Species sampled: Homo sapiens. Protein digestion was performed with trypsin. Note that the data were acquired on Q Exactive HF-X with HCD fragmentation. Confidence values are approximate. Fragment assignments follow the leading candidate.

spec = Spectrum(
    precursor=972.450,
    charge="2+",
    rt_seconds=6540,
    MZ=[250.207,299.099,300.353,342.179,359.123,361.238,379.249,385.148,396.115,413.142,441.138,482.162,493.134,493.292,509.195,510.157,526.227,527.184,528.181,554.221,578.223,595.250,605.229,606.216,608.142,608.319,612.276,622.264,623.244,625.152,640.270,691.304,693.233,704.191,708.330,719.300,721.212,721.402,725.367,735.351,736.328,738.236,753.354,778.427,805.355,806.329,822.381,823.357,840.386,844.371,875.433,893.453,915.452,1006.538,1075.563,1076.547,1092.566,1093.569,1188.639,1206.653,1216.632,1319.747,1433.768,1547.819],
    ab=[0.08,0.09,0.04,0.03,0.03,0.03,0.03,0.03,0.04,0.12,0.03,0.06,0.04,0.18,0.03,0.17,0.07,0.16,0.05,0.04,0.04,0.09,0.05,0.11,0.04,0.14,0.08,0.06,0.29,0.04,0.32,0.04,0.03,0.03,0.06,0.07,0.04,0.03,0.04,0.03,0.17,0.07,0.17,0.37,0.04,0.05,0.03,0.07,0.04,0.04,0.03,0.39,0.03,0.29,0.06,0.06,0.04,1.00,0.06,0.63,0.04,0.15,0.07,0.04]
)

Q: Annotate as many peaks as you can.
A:
| m/z | ion |
|---|---|
| 250.21 | y2 +VK[Label:2H(4)] |
| 379.25 | y3 +E |
| 493.29 | y4 +N |
| 608.32 | y5 +D |
| 721.40 | y6 +L |
| 778.43 | y7 +G |
| 893.45 | y8 +D |
| 1006.54 | y9 +L |
| 1093.57 | y10 +S |
| 1206.65 | y11 +L |
| 1319.75 | y12 +L |
| 1433.77 | y13 +N |
| 1547.82 | y14 +N |
| 361.24 | y3-H2O |
| 875.43 | y8-H2O |
| 1075.56 | y10-H2O |
| 1076.55 | y10-NH3 |
| 1188.64 | y11-H2O |
| 299.10 | b3-H3PO4 |
| 413.14 | b4-H3PO4 |
| 527.18 | b5-H3PO4 |
| 608.14 | b5-NH3 |
| 640.27 | b6-H3PO4 |
| 721.21 | b6-NH3 |
| 753.35 | b7-H3PO4 |
| 840.39 | b8-H3PO4 |
| 342.18 | int. NNL |
| 359.12 | int. DNE |

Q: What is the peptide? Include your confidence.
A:
* NS[Phospho]DNNLLSLDGLDNEVK[Label:2H(4)]	high

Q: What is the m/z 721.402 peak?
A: The peak at m/z 721.402 belongs to y6, i.e. the last 6 residues (LDNEVK), charge 1+.